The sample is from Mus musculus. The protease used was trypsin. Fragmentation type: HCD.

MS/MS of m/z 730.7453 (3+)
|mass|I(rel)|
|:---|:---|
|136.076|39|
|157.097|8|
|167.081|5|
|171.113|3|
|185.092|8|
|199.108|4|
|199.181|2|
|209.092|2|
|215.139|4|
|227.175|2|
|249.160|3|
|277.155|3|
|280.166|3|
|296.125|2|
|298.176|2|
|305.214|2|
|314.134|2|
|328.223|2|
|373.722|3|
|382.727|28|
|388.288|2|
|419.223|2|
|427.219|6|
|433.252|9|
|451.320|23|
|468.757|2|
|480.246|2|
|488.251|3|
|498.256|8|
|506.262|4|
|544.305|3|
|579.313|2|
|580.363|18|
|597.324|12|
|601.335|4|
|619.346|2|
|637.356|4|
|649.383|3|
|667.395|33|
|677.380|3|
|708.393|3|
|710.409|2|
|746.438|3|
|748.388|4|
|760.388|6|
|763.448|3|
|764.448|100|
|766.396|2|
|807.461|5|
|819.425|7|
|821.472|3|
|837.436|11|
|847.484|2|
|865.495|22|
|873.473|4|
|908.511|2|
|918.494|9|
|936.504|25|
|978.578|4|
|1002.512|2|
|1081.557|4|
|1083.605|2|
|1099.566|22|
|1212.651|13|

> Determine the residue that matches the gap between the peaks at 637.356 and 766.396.
Delta = 129.040; match: glutamate (E) (residue mass 129.043).

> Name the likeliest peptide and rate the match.
EPLPSLEAVYLITPSEK(tmtpro) - high

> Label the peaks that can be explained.
451.320,y1
580.363,y2
667.395,y3
764.448,y4
382.727,y4(2+)
865.495,y5
433.252,y5(2+)
978.578,y6
637.356,b6
766.396,b7
837.436,b8
936.504,b9
1099.566,b10
1212.651,b11
649.383,y3-H2O
746.438,y4-H2O
373.722,y4-H2O(2+)
847.484,y5-H2O
209.092,b2-H2O
506.262,b5-H2O
619.346,b6-H2O
748.388,b7-H2O
819.425,b8-H2O
918.494,b9-H2O
1081.557,b10-H2O
199.108,a2
908.511,a9
157.097,internal-PS-CO
167.081,internal-PS-H2O
171.113,internal-AV
185.092,internal-PS
199.181,internal-LI-CO
215.139,internal-IT
227.175,internal-LI
249.160,internal-YL-CO
277.155,internal-YL
280.166,internal-LPS-H2O
296.125,internal-PSE-H2O
298.176,internal-LPS
314.134,internal-PSE
328.223,internal-LIT
427.219,internal-PSLE
498.256,internal-PSLEA
597.324,internal-PSLEAV
136.076,Imm-Y
305.214,whole tag